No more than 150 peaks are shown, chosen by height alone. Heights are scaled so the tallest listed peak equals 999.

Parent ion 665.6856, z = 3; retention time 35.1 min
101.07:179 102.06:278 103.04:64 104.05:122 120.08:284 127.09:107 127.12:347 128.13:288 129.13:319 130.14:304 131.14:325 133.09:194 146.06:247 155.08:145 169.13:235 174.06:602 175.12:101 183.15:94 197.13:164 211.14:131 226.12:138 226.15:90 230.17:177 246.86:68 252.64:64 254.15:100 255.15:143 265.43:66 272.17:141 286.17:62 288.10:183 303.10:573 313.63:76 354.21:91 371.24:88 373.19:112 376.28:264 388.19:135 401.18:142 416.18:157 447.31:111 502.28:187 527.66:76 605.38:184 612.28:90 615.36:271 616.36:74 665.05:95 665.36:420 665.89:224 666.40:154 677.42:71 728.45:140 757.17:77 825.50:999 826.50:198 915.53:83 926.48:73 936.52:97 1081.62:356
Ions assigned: 825.50 = y7, 174.06 = b1, 303.10 = b2, 1081.62 = y10, 127.12 = reporter ion, 131.14 = reporter ion, 129.13 = reporter ion, 130.14 = reporter ion, 128.13 = reporter ion, 102.06 = E immonium, 615.36 = y5, 146.06 = a1, 169.13 = internal PV-CO, 502.28 = y4, 101.07 = Q immonium, 197.13 = internal PV, 416.18 = b3, 155.08 = internal GP, 255.15 = y2-NH3, 272.17 = y2, 728.45 = y6, 226.12 = internal QP, 388.19 = a3, 211.14 = internal PL, 104.05 = M immonium, 127.09 = internal GP-CO, 175.12 = y1, 254.15 = internal GPV, 936.52 = y8-NH3, 183.15 = internal PL-CO, 354.21 = y3-NH3, 371.24 = y3, 616.36 = y5 isotope
ID: [Acetyl]-MEISSAGPVGAQPLLMVPR
ID confidence: very high
Modified residues: acetylation on the N-terminus
Formula: C87H147N23O26S2
Calculated monoisotopic mass: 1994.0329 Da
Explained intensity: 67%
Residues the ladder does not order: S4-V9, G10-Q12

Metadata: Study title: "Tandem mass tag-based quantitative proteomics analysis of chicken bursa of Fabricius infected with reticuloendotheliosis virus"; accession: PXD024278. The biological material was derived from Gallus gallus. Sample details: strain: specific-pathogen-free chicken; material: bursa of Fabricius; fraction: 5. The proteins underwent trypsin digestion. Spectra were recorded on Q Exactive Plus using HCD fragmentation.